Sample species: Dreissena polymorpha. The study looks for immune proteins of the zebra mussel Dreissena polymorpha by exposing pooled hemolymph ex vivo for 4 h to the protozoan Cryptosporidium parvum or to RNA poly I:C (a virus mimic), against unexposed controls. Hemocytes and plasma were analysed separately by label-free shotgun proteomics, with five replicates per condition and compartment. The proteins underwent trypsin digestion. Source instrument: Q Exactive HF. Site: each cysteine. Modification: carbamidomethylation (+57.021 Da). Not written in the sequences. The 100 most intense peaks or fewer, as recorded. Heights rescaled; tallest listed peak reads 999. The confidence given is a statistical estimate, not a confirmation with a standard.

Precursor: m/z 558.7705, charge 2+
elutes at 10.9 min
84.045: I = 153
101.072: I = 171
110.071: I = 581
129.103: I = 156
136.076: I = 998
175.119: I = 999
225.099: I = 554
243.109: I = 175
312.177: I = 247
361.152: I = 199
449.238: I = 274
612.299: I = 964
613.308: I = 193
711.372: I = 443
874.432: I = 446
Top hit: QNYVYHHR, secure, 99%
Modifications: none; Formula: C50H69N17O13; Calculated monoisotopic mass: 1115.5261 Da; Precursor mass error: +0.3 ppm; Intensity explained: 95%; Cleavages seen: 6 of 7; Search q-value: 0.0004; From protein: Dyp-type peroxidase C-terminal domain-containing protein (DPMN_065845, A0A9D4BSD4); Species: Dreissena polymorpha; Measured neutral mass: 1115.526 Da; Stretches of unproven order: Q1-N2
Matched peaks: 84.045 = imm Q-NH3, 101.072 = a1, 110.071 = imm H, 136.076 = imm Y, 175.119 = y1, 225.099 = b2-H2O, 243.109 = b2, 312.177 = y2, 449.238 = y3, 612.299 = y4, 613.308 = y4 iso1, 711.372 = y5, 874.432 = y6